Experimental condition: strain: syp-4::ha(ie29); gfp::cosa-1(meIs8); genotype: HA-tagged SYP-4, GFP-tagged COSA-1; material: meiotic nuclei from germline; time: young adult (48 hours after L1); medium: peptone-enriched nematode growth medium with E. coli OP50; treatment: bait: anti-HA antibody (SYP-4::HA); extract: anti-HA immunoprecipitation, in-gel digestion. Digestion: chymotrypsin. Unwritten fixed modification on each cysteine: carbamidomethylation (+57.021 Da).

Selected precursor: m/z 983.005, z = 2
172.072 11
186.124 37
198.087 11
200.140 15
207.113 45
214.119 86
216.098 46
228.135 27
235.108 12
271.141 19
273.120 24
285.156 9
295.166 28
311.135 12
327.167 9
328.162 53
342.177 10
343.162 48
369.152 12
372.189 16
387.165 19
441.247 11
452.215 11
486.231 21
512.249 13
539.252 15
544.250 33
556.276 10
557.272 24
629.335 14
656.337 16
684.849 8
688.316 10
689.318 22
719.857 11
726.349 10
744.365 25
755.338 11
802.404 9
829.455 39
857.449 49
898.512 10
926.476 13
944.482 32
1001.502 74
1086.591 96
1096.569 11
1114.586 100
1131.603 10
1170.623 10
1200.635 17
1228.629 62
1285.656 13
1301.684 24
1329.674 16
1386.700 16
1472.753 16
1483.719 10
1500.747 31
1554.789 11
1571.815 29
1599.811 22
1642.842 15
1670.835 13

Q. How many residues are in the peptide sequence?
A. The peptide has 19 residues.

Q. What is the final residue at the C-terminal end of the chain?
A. It is leucine or isoleucine (L/I).

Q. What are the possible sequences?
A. TNDGRISISGINTGNVAYL 99%

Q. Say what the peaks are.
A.
- 1114.586: b11
- 1086.591: a11
- 214.119: int NV
- 1001.502: b10
- 1228.629: b12
- 857.449: b8
- 216.098: b2
- 207.113: int AY-CO
- 829.455: a8
- 186.124: int NV-CO
- 544.250: b5
- 944.482: b9
- 1500.747: b15
- 1571.815: a16
- 295.166: y2
- 228.135: int IN
- 744.365: b7
- 1301.684: a13
- 273.120: int NTG
- 1599.811: b16
- 387.165: int NTGN
- 271.141: int GNV
- 1200.635: a12
- 1472.753: a15
- 372.189: int SGIN
- 1329.674: b13
- 656.337: b13-H2O²⁺
- 1386.700: b14
- 200.140: int IN-CO
- 926.476: b9-H2O
- 1670.835: b17
- 235.108: int AY
- 198.087: b2-H2O
- 1096.569: b11-H2O
- 172.072: int GN
- 342.177: int GNVA
- 726.349: b7-H2O
- 1483.719: b15-NH3
- 285.156: int GIN
- 684.849: b14-H2O²⁺

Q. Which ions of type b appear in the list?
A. b2, b5, b7, b8, b9, b10, b11, b12, b13, b14, b15, b16 and b17.

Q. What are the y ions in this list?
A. y2.

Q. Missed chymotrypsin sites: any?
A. 1 in total, after Y18.

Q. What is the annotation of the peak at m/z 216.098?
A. The peak at m/z 216.098 is the ion b2, which here means the first 2 residues (TN), charge 1+.